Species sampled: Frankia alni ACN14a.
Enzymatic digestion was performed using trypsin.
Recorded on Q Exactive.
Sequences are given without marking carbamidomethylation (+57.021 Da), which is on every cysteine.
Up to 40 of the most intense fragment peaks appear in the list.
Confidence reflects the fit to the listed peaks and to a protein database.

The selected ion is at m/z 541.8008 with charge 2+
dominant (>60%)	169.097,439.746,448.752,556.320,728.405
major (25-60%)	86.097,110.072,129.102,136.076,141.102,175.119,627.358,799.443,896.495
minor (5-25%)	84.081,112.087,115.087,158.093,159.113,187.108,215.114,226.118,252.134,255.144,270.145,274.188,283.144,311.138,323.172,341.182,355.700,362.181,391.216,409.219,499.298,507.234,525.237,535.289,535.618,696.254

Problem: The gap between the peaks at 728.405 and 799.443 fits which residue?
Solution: The spacing comes out at 71.038. That corresponds to alanine (A), residue mass 71.037.

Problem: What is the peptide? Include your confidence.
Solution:
1. VSPATAGPQVR [99%]

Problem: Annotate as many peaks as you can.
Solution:
ion	m/z
y1	175.119
y2	274.188
y4	499.298
y5	556.320
y6	627.358
y7	728.405
y8	799.443
y9	896.495
y9++	448.752
b2	187.108
y1-NH3	158.093
y7-H2O++	355.700
y8-H2O++	391.216
y9-H2O++	439.746
b2-H2O	169.097
a2	159.113
int. PQ	226.118
int. PAT-H2O	252.134
int. PAT	270.145
int. PATA	341.182
Imm-R-NH3	112.087

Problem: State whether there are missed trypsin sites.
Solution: None were missed.

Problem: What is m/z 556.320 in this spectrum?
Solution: The ion at m/z 556.320 is y5, corresponding to the last 5 residues (GPQVR), charge 1+.